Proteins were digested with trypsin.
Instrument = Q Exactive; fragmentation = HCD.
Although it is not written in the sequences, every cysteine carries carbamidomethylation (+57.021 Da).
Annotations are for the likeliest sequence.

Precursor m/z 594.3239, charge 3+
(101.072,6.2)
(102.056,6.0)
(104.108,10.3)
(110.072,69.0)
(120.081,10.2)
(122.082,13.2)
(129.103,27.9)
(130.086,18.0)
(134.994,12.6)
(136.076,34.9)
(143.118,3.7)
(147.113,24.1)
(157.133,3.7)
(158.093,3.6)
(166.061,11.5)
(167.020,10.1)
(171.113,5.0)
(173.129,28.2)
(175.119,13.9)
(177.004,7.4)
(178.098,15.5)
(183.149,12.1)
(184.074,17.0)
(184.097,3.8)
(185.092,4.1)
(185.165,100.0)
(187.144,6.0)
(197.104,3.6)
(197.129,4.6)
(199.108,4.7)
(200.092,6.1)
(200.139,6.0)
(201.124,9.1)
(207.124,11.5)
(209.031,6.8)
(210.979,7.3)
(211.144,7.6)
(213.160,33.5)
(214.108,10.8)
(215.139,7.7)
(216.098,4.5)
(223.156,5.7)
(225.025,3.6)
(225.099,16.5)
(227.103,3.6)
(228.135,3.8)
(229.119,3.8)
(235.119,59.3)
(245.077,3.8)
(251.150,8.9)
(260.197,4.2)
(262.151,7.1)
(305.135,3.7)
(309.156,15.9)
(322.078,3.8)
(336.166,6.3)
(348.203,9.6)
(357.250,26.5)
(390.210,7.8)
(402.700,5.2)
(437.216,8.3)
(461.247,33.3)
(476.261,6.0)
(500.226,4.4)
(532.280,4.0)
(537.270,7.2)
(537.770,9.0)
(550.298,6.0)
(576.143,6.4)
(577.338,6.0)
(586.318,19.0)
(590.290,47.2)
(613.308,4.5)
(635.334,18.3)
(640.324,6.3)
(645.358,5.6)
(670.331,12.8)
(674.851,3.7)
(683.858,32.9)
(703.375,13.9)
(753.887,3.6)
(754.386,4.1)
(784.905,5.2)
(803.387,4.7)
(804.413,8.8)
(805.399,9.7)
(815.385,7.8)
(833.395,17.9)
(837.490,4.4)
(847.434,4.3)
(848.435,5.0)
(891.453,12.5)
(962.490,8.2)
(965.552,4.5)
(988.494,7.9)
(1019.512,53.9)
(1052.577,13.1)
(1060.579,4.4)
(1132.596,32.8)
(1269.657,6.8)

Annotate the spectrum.
y1 +R = 175.119, y2 +S = 262.151, y3 +Q = 390.210, y4 +A = 461.247, y5 +E = 590.290, y6 +I = 703.375, y8 +ST = 891.453, y9 +A = 962.490, y10 +G = 1019.512, y11 +L = 1132.596, y12 +H = 1269.657, y12++ = 635.334, y13++ +P = 683.858, y15++ +TT = 784.905, b2 +VL = 213.160, y1-NH3 = 158.093, y13-H2O++ = 674.851, b11-H2O = 1060.579, a2 = 185.165, int(LG-CO) = 143.118, int(LG) = 171.113, int(LT-CO) = 187.144, int(LT-H2O) = 197.129, int(TP) = 199.108, int(PH-CO) = 207.124, int(LT) = 215.139, int(QS) = 216.098, int(HL-CO) = 223.156, int(PH) = 235.119, int(HL) = 251.150, int(TPH) = 336.166, int(PHL) = 348.203, int(TTPH) = 437.216, int(PHLGA) = 476.261, immonium Q = 101.072, immonium E = 102.056, immonium H = 110.072

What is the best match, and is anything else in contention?
VLTTPHLGASTIEAQSR, near certain
Probable second peptide in the scan: HSQFIGYPIK/2 at m/z 595.32, with y1 = 147.113, b2 = 225.099, y2 = 260.197, y3 = 357.250, b4 = 500.226, y5 = 577.338, b5 = 613.308, b6 = 670.331, b7 = 833.395, y7 = 837.490, y8 = 965.552, y9 = 1052.577